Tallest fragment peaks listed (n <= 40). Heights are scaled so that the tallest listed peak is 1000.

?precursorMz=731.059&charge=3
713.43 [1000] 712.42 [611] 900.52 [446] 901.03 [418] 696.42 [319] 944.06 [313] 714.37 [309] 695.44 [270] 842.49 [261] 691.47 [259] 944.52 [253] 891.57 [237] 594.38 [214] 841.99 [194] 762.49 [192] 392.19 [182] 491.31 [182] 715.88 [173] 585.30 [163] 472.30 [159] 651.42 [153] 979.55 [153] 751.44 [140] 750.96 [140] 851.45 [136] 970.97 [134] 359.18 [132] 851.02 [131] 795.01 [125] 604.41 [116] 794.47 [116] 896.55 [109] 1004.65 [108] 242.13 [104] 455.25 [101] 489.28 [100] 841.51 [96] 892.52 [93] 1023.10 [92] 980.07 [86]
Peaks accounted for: [(392.19, "y4"), (491.31, "y5 +V"), (604.41, "y6 +L"), (691.47, "y7 +S"), (762.49, "y8 +A"), (891.57, "y9 +E"), (1004.65, "y10 +L"), (841.51, "b7"), (594.38, "b10²⁺ +FQA"), (750.96, "b13²⁺ +LEA"), (794.47, "b14²⁺ +S"), (851.02, "b15²⁺ +L"), (900.52, "b16²⁺ +V"), (944.06, "b17²⁺ +S"), (979.55, "b18²⁺ +A"), (585.30, "b10-H2O²⁺"), (841.99, "b15-H2O²⁺"), (472.30, "a4"), (892.52, "y9+i")]
Call: EVDREVIFQALEASLVSASK
How sure: very high
Theoretical neutral mass: 2190.1532 Da
Intensity explained: 41%
Organism: Acidithiobacillus caldus

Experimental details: Sampled organism(s): Acidithiobacillus caldus. Sample conditions: material: planktonic cells. enzyme=trypsin. Analysis was carried out on LTQ Orbitrap Elite. Fragment tolerance: 0.5 m/z.